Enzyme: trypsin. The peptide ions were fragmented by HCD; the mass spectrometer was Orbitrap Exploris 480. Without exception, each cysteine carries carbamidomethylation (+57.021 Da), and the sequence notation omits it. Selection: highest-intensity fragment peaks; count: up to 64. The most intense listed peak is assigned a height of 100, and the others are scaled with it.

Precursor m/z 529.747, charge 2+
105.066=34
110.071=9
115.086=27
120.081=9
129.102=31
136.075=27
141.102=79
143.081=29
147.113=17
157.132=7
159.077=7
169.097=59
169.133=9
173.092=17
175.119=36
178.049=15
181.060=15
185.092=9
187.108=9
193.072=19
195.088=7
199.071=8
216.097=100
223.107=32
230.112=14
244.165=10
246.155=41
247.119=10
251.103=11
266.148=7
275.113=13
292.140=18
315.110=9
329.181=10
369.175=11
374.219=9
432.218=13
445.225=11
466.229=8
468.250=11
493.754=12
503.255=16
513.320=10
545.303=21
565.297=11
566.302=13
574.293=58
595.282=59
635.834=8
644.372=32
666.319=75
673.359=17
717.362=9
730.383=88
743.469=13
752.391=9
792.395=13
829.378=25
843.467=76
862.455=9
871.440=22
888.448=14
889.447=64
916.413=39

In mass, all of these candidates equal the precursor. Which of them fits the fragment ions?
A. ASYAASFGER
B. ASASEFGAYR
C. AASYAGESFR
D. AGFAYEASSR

Answer: C, AASYAGESFR. Per candidate, the matched b and y ions number 5 for A, 4 for B, 7 for C and 1 for D.

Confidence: almost certain, 99%
Fragment matches: 115.086 a2+ | 120.081 imm. F | 136.075 imm. Y | 143.081 b2+ | 175.119 y1+ | 230.112 b3+ | 595.282 y5+ | 666.319 y6+ | 829.378 y7+ | 916.413 y8+
Probable co-eluting peptide: SQLGVAEAAGR [z=2] - 216.097 b2+ | 329.181 b3+ | 503.255 y5+ | 574.293 y6+ | 673.359 y7+ | 730.383 y8+ | 843.467 y9+